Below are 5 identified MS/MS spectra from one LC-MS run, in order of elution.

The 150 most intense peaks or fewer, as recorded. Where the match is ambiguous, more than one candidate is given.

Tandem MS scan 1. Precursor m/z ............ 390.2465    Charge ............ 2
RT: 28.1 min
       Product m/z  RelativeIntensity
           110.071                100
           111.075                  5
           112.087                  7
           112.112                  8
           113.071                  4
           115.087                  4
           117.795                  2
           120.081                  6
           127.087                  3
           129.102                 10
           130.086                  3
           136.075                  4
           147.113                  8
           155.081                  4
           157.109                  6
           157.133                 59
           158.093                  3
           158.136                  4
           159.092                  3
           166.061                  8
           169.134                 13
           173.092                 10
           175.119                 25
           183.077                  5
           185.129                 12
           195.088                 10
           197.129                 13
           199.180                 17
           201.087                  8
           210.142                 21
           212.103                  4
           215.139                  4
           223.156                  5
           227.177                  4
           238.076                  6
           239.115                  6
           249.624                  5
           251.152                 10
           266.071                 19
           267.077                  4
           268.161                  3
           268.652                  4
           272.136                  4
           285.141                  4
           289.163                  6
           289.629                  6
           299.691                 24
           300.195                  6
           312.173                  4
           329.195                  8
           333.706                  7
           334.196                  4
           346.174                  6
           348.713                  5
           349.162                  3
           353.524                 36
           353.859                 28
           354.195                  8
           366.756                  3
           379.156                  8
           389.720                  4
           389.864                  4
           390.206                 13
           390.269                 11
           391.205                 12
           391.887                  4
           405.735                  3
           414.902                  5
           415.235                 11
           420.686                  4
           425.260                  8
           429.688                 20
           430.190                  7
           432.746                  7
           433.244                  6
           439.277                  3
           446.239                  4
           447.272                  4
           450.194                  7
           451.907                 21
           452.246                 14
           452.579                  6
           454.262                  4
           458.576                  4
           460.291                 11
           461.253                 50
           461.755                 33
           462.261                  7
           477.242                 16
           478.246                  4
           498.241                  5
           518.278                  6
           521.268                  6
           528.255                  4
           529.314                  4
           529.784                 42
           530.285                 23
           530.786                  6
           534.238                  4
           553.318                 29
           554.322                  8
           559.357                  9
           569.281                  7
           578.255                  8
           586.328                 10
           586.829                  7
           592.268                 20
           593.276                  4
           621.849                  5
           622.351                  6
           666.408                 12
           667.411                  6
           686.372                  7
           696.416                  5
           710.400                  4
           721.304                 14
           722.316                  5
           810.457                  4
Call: ILAGLHR (confidence 95%)
Peaks accounted for: y1 175.119, y2 312.173, y3 425.260, y5 553.318, y6 666.408, y6^2 333.706, b2 227.177, y1-H2O 157.109, y1-NH3 158.093, y5-NH3^2 268.652, a2 199.180, immonium H 110.071, immonium R-NH3 112.087, immonium H+i 111.075, y5+i 554.322, y6+i 667.411

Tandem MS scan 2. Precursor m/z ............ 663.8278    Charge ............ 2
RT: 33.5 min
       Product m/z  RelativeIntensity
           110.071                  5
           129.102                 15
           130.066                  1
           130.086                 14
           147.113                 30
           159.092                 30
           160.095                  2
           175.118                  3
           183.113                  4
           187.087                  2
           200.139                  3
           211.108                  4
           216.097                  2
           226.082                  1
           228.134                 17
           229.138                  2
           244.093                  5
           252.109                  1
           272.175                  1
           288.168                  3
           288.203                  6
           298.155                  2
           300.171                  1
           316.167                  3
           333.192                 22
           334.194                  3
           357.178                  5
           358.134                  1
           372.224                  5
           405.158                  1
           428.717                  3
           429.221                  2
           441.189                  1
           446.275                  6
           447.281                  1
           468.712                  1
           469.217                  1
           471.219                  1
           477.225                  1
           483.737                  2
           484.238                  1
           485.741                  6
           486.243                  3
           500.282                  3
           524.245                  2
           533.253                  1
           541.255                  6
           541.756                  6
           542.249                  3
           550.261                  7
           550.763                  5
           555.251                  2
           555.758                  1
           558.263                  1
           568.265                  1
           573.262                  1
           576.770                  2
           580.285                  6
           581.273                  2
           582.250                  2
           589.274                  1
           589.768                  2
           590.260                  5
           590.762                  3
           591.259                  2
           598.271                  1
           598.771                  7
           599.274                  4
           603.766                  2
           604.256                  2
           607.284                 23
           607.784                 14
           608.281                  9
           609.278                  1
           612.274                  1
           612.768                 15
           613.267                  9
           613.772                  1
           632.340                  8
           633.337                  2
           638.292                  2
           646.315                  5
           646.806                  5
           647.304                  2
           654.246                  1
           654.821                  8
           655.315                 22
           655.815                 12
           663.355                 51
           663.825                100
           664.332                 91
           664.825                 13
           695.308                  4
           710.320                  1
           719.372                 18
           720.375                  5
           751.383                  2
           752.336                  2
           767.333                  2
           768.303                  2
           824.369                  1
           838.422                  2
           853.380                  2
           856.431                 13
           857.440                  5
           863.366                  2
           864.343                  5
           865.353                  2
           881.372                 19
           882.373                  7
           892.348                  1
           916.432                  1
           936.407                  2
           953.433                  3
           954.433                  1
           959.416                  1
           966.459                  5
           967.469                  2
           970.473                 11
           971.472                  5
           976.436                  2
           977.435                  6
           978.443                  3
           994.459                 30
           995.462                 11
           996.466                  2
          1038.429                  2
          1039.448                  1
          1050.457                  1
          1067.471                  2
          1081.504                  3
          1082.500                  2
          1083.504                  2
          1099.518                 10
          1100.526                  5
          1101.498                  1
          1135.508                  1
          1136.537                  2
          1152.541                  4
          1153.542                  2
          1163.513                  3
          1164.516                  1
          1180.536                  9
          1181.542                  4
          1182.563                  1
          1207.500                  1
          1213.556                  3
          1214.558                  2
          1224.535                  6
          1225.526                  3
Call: LNENHSGELWK (confidence 99%)
Peaks accounted for: y1 147.113, y2 333.192, y3 446.275, y5 632.340, y6 719.372, y7 856.431, y7^2 428.717, y8 970.473, y8^2 485.741, y9 1099.518, y9^2 550.261, y10 1213.556, y10^2 607.284, b2 228.134, b3 357.178, b4 471.219, b6 695.308, b7 752.336, b8 881.372, b8^2 441.189, b9 994.459, b10 1180.536, y1-H2O 129.102, y1-NH3 130.086, y2-NH3 316.167, y7-H2O 838.422, y8-NH3^2 477.225, y9-H2O 1081.504, y9-H2O^2 541.255, y10-H2O^2 598.271, y10-NH3^2 598.771, b2-NH3 211.108, b8-H2O 863.366, b8-NH3 864.343, b9-NH3 977.435, b10-NH3 1163.513, a2 200.139, a8 853.380, a9 966.459, a10 1152.541, precursor-H2O^2 654.821, precursor-NH3^2 655.315, precursor^2 663.825, internal-NE-CO 216.097, internal-NE-H2O 226.082, internal-NE 244.093, internal-NH 252.109, internal-LW-CO 272.175, internal-LW 300.171, internal-NEN 358.134, immonium H 110.071, immonium W 159.092, immonium W+i 160.095, b2+i 229.138, y2+i 334.194, y7^2+i 429.221, y3+i 447.281, y8^2+i 486.243, y9-H2O^2+i 541.756, y9^2+i 550.763, y10-NH3^2+i 599.274, y10^2+i 607.784, y10^2+2i 608.281, precursor-NH3^2+i 655.815, precursor^2+i 664.332, y6+i 720.375, y7+i 857.440, b8-NH3+i 865.353, b8+i 882.373, a9+i 967.469, y8+i 971.472, b9-NH3+i 978.443, b9+i 995.462, b9+2i 996.466, y9-H2O+i 1082.500, y9-H2O+2i 1083.504, y9+i 1100.526, a10+i 1153.542, b10-NH3+i 1164.516, b10+i 1181.542, y10+i 1214.558

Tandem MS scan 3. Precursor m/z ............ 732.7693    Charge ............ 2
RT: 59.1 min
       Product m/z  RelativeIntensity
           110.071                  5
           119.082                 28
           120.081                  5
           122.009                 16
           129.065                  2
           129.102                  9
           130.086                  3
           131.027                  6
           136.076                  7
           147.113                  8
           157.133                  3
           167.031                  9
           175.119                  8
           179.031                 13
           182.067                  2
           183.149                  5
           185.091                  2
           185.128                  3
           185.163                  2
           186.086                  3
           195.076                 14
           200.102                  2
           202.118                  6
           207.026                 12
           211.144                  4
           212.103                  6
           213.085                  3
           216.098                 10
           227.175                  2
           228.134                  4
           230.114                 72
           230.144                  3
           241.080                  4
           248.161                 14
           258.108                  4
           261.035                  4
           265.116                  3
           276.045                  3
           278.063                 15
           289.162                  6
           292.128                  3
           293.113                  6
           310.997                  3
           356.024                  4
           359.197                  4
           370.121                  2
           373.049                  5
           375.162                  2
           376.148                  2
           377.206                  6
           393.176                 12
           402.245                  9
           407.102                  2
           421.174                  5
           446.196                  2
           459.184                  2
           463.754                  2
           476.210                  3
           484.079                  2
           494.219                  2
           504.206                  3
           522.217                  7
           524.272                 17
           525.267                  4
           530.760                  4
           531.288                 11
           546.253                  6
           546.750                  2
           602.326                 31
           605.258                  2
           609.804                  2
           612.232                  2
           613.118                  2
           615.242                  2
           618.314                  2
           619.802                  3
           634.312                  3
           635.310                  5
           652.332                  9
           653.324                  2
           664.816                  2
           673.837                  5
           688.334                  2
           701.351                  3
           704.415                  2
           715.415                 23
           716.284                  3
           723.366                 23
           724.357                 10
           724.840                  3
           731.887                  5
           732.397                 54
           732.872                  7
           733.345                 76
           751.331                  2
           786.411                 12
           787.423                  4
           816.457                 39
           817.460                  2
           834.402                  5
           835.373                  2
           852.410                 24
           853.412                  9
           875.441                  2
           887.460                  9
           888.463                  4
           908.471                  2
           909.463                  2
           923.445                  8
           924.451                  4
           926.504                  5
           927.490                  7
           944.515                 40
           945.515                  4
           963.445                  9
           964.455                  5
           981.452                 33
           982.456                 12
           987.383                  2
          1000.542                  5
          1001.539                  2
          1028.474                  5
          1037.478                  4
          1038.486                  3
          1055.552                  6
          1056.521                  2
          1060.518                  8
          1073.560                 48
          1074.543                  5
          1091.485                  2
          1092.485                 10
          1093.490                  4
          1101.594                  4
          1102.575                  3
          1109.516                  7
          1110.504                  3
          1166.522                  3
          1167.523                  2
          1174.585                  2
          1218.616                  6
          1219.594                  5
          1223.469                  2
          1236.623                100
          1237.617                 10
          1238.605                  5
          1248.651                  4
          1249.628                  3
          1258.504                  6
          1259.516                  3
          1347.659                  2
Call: GC[Methylthio]C[Methylthio]QEEAQFETK (confidence 99%)
Peaks accounted for: y1 147.113, y2 248.161, y3 377.206, y4 524.272, y5 652.332, y6 723.366, y7 852.410, y8 981.452, y9 1109.516, y10 1258.504, b2 207.026, b3 356.024, b4 484.079, b5 613.118, y1-H2O 129.102, y1-NH3 130.086, y3-H2O 359.197, y5-NH3 635.310, y7-H2O 834.402, y8-H2O 963.445, y9-NH3 1092.485, y9-H2O^2 546.253, a2 179.031, immonium F 120.081, y9-H2O^2+i 546.750, y7+i 853.412, y8-H2O+i 964.455, y8+i 982.456, y9-NH3+i 1093.490, y10+i 1259.516
Probable second peptide in the scan: TQYEQTLAELNR, 2+, precursor 733.37. Ions: y1 175.119, b2 230.114, y2 289.162, b3 393.176, y3 402.245, b4 522.217, y4 531.288, y5 602.326, y6 715.415, b6 751.331, y7 816.457, y8 944.515, y9 1073.560, y10 1236.623

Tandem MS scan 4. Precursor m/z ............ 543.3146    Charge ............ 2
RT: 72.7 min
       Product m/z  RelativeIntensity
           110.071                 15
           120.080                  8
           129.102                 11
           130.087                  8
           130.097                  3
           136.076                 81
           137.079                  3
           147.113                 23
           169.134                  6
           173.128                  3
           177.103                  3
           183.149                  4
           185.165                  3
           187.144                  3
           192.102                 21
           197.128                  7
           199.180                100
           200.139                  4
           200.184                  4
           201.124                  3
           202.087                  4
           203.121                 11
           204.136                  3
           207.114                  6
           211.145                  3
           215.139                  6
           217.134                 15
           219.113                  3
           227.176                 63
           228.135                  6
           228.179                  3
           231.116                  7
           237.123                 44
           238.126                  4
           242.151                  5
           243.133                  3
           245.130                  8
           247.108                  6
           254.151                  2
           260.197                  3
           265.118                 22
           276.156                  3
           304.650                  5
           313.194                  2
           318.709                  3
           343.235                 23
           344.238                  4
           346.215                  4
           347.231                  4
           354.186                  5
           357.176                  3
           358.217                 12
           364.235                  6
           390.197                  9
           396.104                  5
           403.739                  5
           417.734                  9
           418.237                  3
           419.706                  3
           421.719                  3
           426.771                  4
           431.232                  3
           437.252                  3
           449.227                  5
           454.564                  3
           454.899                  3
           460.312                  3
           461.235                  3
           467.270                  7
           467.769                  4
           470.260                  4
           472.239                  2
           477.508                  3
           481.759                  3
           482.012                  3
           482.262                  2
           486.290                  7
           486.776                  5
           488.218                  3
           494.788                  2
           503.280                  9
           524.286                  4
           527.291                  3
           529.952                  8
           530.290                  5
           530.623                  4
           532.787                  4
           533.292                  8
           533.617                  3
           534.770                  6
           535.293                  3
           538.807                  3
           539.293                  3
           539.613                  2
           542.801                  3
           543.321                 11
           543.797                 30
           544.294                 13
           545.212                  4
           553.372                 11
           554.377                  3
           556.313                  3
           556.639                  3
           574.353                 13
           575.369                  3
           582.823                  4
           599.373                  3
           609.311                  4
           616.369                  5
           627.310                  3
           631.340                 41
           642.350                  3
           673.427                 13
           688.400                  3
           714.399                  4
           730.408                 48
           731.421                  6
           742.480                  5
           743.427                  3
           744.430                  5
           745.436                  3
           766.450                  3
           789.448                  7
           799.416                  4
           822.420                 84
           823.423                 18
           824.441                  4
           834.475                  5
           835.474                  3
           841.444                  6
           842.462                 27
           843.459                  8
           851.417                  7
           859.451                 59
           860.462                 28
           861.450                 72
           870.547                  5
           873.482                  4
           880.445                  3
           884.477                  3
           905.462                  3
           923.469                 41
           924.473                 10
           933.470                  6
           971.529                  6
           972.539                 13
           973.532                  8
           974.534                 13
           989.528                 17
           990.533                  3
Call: LLENLLNEK (confidence 99%)
Peaks accounted for: y1 147.113, y2 276.156, y3 390.197, y4 503.280, y5 616.369, y6 730.408, y7 859.451, y8 972.539, y8^2 486.776, b2 227.176, b4 470.260, y1-H2O 129.102, y1-NH3 130.087, y7-H2O 841.444, y7-NH3^2 421.719, a2 199.180, internal-LEN 357.176, a2+i 200.184, b2+i 228.179

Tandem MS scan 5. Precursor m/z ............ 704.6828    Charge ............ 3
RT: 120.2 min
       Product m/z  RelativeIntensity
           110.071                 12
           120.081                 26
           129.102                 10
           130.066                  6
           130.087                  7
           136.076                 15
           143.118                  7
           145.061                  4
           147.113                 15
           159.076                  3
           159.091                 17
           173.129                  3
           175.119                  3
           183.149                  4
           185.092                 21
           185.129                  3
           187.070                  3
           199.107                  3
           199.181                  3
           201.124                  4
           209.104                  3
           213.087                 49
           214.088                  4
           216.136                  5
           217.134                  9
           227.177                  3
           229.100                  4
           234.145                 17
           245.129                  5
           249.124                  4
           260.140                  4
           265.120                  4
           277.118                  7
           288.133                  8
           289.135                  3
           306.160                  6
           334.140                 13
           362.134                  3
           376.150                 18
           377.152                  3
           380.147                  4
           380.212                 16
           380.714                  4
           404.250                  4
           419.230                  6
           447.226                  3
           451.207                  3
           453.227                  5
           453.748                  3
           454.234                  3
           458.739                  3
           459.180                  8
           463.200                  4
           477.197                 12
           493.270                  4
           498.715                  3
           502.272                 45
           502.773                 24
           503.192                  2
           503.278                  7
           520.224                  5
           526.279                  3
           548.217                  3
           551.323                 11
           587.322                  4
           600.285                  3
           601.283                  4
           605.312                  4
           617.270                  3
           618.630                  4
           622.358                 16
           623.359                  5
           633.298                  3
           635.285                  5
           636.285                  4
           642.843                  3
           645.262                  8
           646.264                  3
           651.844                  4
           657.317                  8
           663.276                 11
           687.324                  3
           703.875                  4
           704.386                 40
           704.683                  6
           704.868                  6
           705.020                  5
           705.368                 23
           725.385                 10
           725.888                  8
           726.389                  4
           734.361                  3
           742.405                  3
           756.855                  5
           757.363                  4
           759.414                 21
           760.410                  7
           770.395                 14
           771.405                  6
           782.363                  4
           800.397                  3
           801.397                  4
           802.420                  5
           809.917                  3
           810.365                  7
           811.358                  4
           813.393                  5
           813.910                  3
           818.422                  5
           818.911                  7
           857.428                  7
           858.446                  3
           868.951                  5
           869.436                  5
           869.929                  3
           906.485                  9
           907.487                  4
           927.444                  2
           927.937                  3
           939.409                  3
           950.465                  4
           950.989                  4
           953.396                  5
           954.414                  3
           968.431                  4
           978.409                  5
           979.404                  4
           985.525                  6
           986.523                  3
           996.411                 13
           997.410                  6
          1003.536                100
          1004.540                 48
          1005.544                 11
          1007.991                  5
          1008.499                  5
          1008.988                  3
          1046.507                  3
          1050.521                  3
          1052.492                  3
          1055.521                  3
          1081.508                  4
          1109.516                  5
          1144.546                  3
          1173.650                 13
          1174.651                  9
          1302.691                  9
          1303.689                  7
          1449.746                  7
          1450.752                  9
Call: PDYTWFEGIPFHAFGISK (confidence 99%)
Peaks accounted for: y1 147.113, y2 234.145, y4 404.250, y5 551.323, y6 622.358, y7 759.414, y7^2 380.212, y8 906.485, y8^2 453.748, y9 1003.536, y9^2 502.272, y11 1173.650, y11^2 587.322, y12 1302.691, y12^2 651.844, y13 1449.746, y13^2 725.385, y14^2 818.422, y15^2 868.951, y16^2 950.465, y17^2 1007.991, b2 213.087, b3 376.150, b4 477.197, b5 663.276, b8 996.411, y1-H2O 129.102, y1-NH3 130.087, y2-H2O 216.136, y9-H2O 985.525, y9-H2O^2 493.270, y12-H2O^2 642.843, y14-NH3^2 809.917, b4-H2O 459.180, b5-H2O 645.262, b8-H2O 978.409, a2 185.092, a5 635.285, precursor^3 704.683, internal-EG-CO 159.076, internal-IS-CO 173.129, internal-EG 187.070, internal-IS 201.124, internal-HA 209.104, internal-PF-CO 217.134, internal-PF 245.129, internal-FE-CO 249.124, internal-TW-CO 260.140, internal-YT 265.120, internal-FE 277.118, internal-TW 288.133, internal-FEG 334.140, internal-DYT-H2O 362.134, internal-DYT 380.147, internal-FEGI 447.226, internal-PFHA 453.227, internal-WFE 463.200, internal-PFHAFG 657.317, immonium H 110.071, immonium F 120.081, immonium Y 136.076, immonium W 159.091, b2+i 214.088, internal-TW+i 289.135, b3+i 377.152, y7^2+i 380.714, internal-PFHA+i 454.234, y9^2+i 502.773, y9^2+2i 503.278, y6+i 623.359, a5+i 636.285, b5-H2O+i 646.264, precursor^3+i 705.020, y13^2+i 725.888, y13^2+2i 726.389, y8+i 907.487, y9-H2O+i 986.523, b8+i 997.410, y9+i 1004.540, y9+2i 1005.544, y17^2+i 1008.499, y11+i 1174.651, y12+i 1303.689, y13+i 1450.752

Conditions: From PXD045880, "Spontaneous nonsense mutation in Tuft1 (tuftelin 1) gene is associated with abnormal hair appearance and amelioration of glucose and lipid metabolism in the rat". Organism: Rattus norvegicus. The enzyme used for digestion was trypsin. The instrument in this experiment was Orbitrap Exploris 480; ions were fragmented by HCD.